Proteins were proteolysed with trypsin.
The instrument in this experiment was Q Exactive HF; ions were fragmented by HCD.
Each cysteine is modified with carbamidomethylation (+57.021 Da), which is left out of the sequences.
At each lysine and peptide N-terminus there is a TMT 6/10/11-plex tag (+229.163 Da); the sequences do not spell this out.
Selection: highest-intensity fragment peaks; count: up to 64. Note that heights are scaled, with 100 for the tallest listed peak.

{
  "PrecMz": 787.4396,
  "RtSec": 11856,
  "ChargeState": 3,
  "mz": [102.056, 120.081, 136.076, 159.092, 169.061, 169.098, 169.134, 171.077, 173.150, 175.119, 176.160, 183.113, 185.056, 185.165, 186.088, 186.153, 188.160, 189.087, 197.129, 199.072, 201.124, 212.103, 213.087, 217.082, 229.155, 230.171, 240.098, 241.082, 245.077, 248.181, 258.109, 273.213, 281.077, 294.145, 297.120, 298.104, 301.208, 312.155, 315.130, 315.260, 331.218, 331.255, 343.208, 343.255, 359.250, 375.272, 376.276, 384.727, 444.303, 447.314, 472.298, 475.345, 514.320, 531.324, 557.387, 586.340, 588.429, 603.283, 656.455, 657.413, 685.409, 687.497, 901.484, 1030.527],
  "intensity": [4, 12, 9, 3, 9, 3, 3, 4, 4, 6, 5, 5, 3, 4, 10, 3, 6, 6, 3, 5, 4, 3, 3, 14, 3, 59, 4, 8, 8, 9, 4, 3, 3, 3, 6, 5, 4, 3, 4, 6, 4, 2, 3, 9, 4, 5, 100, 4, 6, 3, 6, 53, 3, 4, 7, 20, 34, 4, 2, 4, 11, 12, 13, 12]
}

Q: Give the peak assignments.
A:
m/z 102.056: imm(E)
m/z 183.113: int VT-H2O
m/z 186.088: int GQ
m/z 189.087: int TD-CO
m/z 199.072: int TD-H2O
m/z 201.124: int VT
m/z 217.082: int TD
m/z 230.171: tag ion
m/z 240.098: int QE-H2O
m/z 245.077: int DE
m/z 258.109: int QE
m/z 297.120: int EGQ-H2O
m/z 315.130: int EGQ
m/z 315.260: a1+
m/z 343.255: b1+
m/z 359.250: y1-NH3+
m/z 376.276: y1+
m/z 444.303: a2+
m/z 472.298: b2+
m/z 475.345: y2+
m/z 586.340: b3+
m/z 588.429: y3+
m/z 657.413: a4+
m/z 685.409: b4+
m/z 687.497: y4+
m/z 901.484: b6+
m/z 1030.527: b7+

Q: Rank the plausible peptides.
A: IENVTDELSEGQEVLVK (very high, 99%)

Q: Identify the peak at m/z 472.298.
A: It is b2+ at m/z 472.298: the first 2 residues (IE), charge 1+.

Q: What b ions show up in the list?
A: b1, b2, b3, b4, b6 and b7.

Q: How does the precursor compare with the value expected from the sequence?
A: Theory gives m/z 787.4369; the error is then +3.5 ppm.